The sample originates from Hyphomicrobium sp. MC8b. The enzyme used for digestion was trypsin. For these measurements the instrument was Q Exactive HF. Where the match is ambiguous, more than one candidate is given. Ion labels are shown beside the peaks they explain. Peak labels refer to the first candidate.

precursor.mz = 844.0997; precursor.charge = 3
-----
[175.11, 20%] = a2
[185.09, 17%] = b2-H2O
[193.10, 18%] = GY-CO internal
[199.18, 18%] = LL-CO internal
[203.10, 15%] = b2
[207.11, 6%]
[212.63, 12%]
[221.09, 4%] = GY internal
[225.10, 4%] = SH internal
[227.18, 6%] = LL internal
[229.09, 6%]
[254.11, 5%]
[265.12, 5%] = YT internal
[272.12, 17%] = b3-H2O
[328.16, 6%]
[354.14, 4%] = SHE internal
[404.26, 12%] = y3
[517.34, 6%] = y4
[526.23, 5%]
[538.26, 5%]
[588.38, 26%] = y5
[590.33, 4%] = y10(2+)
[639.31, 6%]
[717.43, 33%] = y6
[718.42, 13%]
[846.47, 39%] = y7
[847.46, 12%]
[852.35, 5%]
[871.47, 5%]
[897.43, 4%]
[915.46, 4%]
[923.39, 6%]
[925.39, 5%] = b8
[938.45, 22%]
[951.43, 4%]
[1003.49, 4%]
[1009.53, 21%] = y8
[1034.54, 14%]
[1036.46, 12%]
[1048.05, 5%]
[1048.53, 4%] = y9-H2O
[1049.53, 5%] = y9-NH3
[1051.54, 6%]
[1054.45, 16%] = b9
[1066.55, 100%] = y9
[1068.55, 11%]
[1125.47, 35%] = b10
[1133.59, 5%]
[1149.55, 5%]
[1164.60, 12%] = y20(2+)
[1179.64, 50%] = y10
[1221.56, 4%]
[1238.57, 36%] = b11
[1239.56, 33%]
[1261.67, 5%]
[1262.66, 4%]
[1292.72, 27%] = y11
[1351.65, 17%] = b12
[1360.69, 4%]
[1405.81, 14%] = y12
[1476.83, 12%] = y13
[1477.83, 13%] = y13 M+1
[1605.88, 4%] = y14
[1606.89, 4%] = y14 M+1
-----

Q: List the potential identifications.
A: TTSFYTSHEALLLGYEEALTRK (0.99)

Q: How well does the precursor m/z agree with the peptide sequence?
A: The calculated value is m/z 844.0990, and the resulting error is +0.8 ppm.